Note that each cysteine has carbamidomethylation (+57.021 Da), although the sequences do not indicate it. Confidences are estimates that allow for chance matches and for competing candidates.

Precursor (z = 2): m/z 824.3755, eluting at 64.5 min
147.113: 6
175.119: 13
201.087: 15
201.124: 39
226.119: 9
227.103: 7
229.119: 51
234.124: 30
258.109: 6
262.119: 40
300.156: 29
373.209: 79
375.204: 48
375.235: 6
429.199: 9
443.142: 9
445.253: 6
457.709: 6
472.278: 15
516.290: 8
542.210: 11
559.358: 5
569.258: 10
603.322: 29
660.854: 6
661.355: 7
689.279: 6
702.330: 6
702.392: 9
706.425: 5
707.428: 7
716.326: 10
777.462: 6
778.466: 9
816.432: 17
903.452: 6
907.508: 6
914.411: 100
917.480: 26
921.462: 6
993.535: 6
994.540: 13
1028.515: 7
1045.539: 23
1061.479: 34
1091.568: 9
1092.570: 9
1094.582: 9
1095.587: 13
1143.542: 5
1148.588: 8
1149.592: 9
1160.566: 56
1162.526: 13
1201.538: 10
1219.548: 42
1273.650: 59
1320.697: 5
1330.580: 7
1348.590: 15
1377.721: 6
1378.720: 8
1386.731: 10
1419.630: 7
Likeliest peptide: DLAEGTFPDDDVPEK, 99%
Modifications: none; Elemental formula: C71H106N16O29; Calculated mass: 1646.7312 Da; Precursor mass error: +3.2 ppm; Cleavages seen: 10 of 14
Fragment annotation: 147.113 is y1, 373.209 is y3, 472.278 is y4, 702.330 is y6, 914.411 is y8, 457.709 is y8²⁺, 1061.479 is y9, 1162.526 is y10, 1219.548 is y11, 1348.590 is y12, 1419.630 is y13, 229.119 is b2, 300.156 is b3, 429.199 is b4, 1201.538 is y11-H2O, 1330.580 is y12-H2O, 569.258 is b6-H2O, 716.326 is b7-H2O, 201.124 is a2, 201.087 is internal AE, 227.103 is internal PE, 258.109 is internal AEG, 443.142 is internal PDDD, 542.210 is internal PDDDV

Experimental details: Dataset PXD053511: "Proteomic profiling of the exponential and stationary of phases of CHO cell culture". Sample: Cricetulus griseus. Sample conditions: strain: CHO-K1GS (non-antibody producing); material: cell pellet; medium: CD FortiCHO with 4 mM L-glutamine; treatment: cycloheximide before harvest; dose: 100 µg/ml for 5 min; time: 96 h (exponential phase). Digest: trypsin. These are HCD spectra acquired on Orbitrap Eclipse.